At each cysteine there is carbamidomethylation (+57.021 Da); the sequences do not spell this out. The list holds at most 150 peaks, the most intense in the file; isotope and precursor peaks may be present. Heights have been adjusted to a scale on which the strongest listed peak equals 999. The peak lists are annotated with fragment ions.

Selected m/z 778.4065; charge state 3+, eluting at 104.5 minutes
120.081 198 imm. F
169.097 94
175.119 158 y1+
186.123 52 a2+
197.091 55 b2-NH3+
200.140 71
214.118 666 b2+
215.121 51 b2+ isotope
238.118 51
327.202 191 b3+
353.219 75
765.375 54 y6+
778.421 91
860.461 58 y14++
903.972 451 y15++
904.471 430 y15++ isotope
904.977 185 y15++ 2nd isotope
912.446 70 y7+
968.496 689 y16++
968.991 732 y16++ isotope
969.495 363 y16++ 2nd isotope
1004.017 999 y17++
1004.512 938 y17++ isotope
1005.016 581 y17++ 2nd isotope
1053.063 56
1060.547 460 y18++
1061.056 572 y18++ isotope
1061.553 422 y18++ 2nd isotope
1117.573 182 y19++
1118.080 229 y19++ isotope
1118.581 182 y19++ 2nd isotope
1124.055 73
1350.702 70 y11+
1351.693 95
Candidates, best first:
#1 VNLAESNVRPLEVFMCSIVR (confidence 99%)
PTMs: only the fixed ones | Chemical formula: C101H169N29O30S2 | Monoisotopic mass: 2332.2032 Da | Error: -2.3 ppm | Backbone bonds with an ion: 10 of 19 | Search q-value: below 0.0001 | Source protein: GTP-binding protein SAR1A (LOC101244997, A0A3Q7EQ86) | Location: 158-177 | Protein's organism: Solanum lycopersicum | Measured neutral mass: 2332.198 Da | Order not fixed by the main ion series: N7-R9, P10-V13, M15-V19

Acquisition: The sample originates from Solanum lycopersicum. Sample details: strain: Micro-Tom; material: stamens from 10 mm floral buds. Digestion of the proteins employed trypsin. Spectrometer: Q Exactive.